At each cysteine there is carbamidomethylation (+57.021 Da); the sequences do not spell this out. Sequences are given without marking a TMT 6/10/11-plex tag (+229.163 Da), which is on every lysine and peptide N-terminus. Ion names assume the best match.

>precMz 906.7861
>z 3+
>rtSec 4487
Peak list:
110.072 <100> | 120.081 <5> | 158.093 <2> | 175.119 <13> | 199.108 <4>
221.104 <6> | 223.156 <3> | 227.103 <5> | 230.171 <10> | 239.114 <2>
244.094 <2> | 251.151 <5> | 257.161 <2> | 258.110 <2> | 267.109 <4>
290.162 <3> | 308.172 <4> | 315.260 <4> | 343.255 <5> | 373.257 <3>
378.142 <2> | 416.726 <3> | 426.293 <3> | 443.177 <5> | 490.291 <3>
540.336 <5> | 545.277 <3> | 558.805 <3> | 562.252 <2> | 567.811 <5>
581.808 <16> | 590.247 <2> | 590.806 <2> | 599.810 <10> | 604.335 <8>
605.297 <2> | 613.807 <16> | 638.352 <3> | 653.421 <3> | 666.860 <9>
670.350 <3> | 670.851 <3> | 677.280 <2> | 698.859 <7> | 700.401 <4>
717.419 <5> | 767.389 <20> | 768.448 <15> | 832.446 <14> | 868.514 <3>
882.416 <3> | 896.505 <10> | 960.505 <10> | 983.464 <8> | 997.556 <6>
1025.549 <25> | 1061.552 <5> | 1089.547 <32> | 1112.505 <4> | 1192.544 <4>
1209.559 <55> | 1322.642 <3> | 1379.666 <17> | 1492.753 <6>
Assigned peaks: 175.119 -> y1 | 373.257 -> y3 | 767.389 -> y6 | 882.416 -> y7 | 983.464 -> y8 | 1112.505 -> y9 | 1209.559 -> y10 | 1322.642 -> y11 | 1379.666 -> y12 | 1492.753 -> y13 | 343.255 -> b1 | 490.291 -> b2 | 604.335 -> b3 | 717.419 -> b4 | 832.446 -> b5 | 960.505 -> b6 | 1089.547 -> b7 | 613.807 -> b8(2+) | 670.350 -> b9(2+) | 698.859 -> b10(2+) | 158.093 -> y1-NH3 | 257.161 -> y2-NH3 | 1192.544 -> y10-NH3 | 426.293 -> b2-CH4SO | 540.336 -> b3-CH4SO | 653.421 -> b4-CH4SO | 768.448 -> b5-CH4SO | 896.505 -> b6-CH4SO | 1025.549 -> b7-CH4SO | 605.297 -> b8-NH3(2+) | 315.260 -> a1 | 1061.552 -> a7 | 199.108 -> internal PE-CO | 223.156 -> internal HL-CO | 227.103 -> internal PE | 239.114 -> internal EH-CO | 244.094 -> internal DQ | 251.151 -> internal HL | 258.110 -> internal QE | 267.109 -> internal EH | 308.172 -> internal HLG | 443.177 -> internal PETD | 590.247 -> internal PETDF | 677.280 -> internal PETDFS | 110.072 -> imm H | 120.081 -> imm F | 230.171 -> whole tag | 670.851 -> b9(2+) M+1
Best candidate: LM(ox)NLDQEHLGIPETDFSCVVR (high)
PTMs: oxidation on M2; Formula: C114[13C]4H189N30[15N]O38S2; Calculated mass: 2717.3356 Da; Explained intensity: 86%; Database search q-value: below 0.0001; Protein match: Proliferating cell nuclear antigen (PCNA, P17917); Residues: 118-138; Species: Drosophila melanogaster; Precursor neutral mass: 2717.336 Da

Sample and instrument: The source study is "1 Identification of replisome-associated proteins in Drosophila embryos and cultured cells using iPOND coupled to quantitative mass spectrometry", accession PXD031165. This sample is of Drosophila melanogaster origin. Sample conditions: extract: iPOND streptavidin pull-down of EdU-labelled nascent chromatin; multiplexed conditions: EdU pulse and thymidine chase replicates. The digestion used trypsin. Fragmentation was carried out by HCD.